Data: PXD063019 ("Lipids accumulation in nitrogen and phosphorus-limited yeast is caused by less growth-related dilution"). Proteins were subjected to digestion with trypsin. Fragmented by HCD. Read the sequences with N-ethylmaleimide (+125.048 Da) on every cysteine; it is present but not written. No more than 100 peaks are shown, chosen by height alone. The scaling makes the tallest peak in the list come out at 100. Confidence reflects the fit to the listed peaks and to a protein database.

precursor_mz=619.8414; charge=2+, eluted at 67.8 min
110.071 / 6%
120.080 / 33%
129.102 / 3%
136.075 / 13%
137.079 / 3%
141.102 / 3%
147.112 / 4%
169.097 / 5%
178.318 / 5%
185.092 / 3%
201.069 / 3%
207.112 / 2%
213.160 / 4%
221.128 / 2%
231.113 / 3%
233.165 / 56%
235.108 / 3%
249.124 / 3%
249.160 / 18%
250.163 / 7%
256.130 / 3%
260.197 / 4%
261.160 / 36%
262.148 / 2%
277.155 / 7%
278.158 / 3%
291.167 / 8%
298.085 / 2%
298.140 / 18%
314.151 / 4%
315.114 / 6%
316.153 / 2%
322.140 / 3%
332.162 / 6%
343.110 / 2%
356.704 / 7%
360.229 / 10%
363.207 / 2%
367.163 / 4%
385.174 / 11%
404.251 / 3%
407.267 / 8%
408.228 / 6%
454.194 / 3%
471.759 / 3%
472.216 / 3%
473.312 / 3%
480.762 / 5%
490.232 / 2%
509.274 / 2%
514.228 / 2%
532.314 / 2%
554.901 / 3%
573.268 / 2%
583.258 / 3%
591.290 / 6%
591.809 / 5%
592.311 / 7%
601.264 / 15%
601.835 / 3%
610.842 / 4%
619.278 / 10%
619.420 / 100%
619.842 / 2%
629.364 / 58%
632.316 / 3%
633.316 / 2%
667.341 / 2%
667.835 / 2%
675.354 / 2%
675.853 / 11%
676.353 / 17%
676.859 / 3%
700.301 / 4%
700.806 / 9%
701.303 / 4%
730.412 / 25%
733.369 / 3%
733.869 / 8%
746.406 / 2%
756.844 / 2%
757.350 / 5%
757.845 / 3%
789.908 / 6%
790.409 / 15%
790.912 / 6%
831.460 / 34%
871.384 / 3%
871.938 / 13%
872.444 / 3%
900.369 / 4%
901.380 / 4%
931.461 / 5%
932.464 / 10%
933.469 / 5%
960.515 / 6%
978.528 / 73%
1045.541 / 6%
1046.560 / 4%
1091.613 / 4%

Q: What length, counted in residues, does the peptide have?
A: Length: 12 residues.

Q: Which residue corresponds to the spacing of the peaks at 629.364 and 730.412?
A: The two peaks differ by 101.048; this matches threonine (T), residue mass 101.048.

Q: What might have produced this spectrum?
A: FLFTTPGAISGK
How sure: confident
Other candidates: none

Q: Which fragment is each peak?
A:
F immonium 120.080
y1-H2O 129.102
y1 147.112
int FT-CO 221.128
int FT-H2O 231.113
a2 233.165
int FT 249.124
int TPG 256.130
b2 261.160
y3 291.167
y8-H2O^2 356.704
y4 404.251
b3 408.228
y10-H2O^2 480.762
b4 509.274
y6 532.314
b5-H2O 592.311
parent-H2O^2 610.842
parent^2 619.842
y7 629.364
y8 730.412
y9 831.460
y10-H2O 960.515
y10 978.528
y11 1091.613

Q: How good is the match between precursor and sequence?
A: The mass error is -2.0 ppm, as the calculated m/z is 619.8426.